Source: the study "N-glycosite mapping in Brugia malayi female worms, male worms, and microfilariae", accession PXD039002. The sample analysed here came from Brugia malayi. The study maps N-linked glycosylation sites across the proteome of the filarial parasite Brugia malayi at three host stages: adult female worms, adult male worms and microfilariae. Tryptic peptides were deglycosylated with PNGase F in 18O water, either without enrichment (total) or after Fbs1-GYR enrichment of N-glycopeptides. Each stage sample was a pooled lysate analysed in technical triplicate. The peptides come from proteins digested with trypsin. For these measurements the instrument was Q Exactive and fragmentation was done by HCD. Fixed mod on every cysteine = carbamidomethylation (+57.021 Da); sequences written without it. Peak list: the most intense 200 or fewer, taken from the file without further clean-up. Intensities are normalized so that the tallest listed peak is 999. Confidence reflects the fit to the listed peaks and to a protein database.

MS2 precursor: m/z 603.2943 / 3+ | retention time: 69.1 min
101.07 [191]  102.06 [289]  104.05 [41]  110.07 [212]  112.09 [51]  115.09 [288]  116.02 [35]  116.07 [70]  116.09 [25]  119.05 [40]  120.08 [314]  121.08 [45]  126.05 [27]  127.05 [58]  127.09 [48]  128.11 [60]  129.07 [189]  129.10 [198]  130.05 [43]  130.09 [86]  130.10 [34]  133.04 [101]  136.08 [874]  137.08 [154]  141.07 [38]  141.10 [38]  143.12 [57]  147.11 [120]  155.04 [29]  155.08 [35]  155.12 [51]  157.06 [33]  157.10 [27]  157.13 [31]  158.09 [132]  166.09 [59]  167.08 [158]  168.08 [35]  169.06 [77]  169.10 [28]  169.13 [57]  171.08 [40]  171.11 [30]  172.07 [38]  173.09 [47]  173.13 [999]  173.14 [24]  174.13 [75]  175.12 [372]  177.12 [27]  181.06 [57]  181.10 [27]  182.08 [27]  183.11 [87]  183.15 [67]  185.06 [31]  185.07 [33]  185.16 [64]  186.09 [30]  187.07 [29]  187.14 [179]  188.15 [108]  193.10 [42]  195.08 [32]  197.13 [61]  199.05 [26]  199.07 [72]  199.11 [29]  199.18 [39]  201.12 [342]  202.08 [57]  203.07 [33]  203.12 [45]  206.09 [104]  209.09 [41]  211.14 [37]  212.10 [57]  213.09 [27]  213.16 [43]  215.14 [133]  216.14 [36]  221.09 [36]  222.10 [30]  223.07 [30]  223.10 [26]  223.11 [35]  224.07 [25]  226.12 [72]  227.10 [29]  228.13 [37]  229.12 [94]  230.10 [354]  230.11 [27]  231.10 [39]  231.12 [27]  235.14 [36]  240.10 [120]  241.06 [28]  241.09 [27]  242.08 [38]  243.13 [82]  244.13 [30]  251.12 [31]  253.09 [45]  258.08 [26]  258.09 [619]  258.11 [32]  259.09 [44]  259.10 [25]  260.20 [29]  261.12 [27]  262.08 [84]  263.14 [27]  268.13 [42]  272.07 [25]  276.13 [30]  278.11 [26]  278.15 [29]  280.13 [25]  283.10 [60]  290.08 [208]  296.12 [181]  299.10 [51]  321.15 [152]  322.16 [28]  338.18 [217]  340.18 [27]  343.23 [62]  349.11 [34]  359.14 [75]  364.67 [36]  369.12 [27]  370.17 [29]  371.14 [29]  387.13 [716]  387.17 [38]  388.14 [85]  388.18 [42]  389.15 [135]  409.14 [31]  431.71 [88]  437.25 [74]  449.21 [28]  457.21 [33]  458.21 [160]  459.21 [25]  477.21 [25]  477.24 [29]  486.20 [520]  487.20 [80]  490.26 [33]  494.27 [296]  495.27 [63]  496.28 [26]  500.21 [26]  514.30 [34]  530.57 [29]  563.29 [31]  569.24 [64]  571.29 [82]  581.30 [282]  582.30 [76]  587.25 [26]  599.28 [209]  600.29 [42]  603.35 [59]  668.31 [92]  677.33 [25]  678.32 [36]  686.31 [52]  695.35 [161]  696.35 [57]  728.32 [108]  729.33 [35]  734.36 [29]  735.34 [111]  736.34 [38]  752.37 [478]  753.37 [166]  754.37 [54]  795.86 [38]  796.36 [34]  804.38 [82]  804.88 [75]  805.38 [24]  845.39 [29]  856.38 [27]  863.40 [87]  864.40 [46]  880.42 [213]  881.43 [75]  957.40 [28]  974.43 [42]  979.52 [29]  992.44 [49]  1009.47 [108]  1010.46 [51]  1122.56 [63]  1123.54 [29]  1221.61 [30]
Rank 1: SLPCEVLEQGNSGVYR (high)
PTMs: only the fixed ones
Formula: C76H122N22O27S
Calculated monoisotopic mass: 1806.8570 Da
Precursor error: +2.2 ppm
Matched intensity: 69%
Backbone bonds with an ion: 13 of 15
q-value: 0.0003
Fragment annotation:
175.12 → y1
338.18 → y2
437.25 → y3
494.27 → y4
581.30 → y5
695.35 → y6
752.37 → y7
880.42 → y8
1009.47 → y9
1122.56 → y10
1221.61 → y11
804.38 → y14++
201.12 → b2
458.21 → b4
587.25 → b5
686.31 → b6
158.09 → y1-NH3
321.15 → y2-NH3
477.24 → y4-NH3
563.29 → y5-H2O
677.33 → y6-H2O
678.32 → y6-NH3
734.36 → y7-H2O
735.34 → y7-NH3
863.40 → y8-NH3
431.71 → y8-H2O++
992.44 → y9-NH3
795.86 → y14-NH3++
183.11 → b2-H2O
569.24 → b5-H2O
668.31 → b6-H2O
173.13 → a2
129.10 → internal GV-CO
157.10 → internal GV
172.07 → internal GN
183.15 → internal LP-CO
185.16 → internal VL-CO
186.09 → internal QG
202.08 → internal NS
211.14 → internal LP
213.16 → internal VL
215.14 → internal LE-CO
226.12 → internal SGV-H2O
229.12 → internal EV
230.10 → internal PC-CO
230.11 → internal EQ-CO
235.14 → internal VY-CO
240.10 → internal EQ-H2O
241.09 → internal GNS-H2O
243.13 → internal LE
244.13 → internal SGV
258.09 → internal PC
258.11 → internal EQ
259.10 → internal GNS
262.08 → internal CE-CO
263.14 → internal VY
272.07 → internal CE-H2O
290.08 → internal CE
369.12 → internal PCE-H2O
371.14 → internal CEV-H2O
387.13 → internal PCE
389.15 → internal CEV
486.20 → internal PCEV
500.21 → internal LPCE
599.28 → internal PCEVL
728.32 → internal PCEVLE
101.07 → imm(Q)
102.06 → imm(E)
112.09 → imm(R-NH3)
133.04 → imm(C(cam))
136.08 → imm(Y)
137.08 → imm(Y) isotope
174.13 → a2 isotope
216.14 → internal LE-CO isotope
231.10 → internal PC-CO isotope
259.09 → internal PC isotope
322.16 → y2-NH3 isotope
388.14 → internal PCE isotope
459.21 → b4 isotope
487.20 → internal PCEV isotope
495.27 → y4 isotope
496.28 → y4 2nd isotope
582.30 → y5 isotope
600.29 → internal PCEVL isotope
696.35 → y6 isotope
729.33 → internal PCEVLE isotope
736.34 → y7-NH3 isotope
753.37 → y7 isotope
754.37 → y7 2nd isotope
796.36 → y14-NH3++ isotope
804.88 → y14++ isotope
805.38 → y14++ 2nd isotope
864.40 → y8-NH3 isotope
881.43 → y8 isotope
1010.46 → y9 isotope